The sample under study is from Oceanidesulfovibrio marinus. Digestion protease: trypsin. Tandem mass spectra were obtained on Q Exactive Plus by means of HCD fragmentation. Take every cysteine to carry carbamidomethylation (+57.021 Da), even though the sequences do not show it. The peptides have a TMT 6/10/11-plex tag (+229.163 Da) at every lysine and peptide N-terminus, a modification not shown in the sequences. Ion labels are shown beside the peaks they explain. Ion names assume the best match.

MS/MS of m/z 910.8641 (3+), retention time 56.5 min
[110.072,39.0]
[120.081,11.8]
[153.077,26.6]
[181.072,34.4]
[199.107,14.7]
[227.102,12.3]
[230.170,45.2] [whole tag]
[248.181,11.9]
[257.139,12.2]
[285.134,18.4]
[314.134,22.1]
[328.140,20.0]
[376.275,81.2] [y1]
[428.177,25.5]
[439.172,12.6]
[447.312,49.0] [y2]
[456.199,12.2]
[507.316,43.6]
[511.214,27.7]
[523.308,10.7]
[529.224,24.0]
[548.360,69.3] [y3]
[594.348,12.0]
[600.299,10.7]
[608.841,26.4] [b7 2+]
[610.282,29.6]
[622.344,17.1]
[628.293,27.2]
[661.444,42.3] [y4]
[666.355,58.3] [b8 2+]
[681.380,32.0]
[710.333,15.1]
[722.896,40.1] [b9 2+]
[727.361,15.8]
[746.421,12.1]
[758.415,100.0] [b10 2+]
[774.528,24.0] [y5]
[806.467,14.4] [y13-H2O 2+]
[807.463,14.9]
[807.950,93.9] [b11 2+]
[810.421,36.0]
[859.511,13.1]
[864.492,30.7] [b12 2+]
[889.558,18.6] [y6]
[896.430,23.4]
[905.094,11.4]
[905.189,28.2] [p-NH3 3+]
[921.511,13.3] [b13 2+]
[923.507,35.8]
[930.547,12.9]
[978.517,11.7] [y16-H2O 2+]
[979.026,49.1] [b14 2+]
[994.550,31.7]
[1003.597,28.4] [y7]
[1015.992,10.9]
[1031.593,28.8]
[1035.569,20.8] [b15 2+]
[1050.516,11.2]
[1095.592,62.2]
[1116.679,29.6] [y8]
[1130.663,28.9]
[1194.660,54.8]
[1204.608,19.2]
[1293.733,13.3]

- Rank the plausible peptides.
  GLKPSCDDLAVLNDLLTAK (secure)

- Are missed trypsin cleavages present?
  No missed sites.

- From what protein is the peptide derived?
  Two pore domain potassium channel family protein (DQK91_09055, A0A6P1ZHG1), residues 158 to 176 (other genes whose proteins hold it: 1).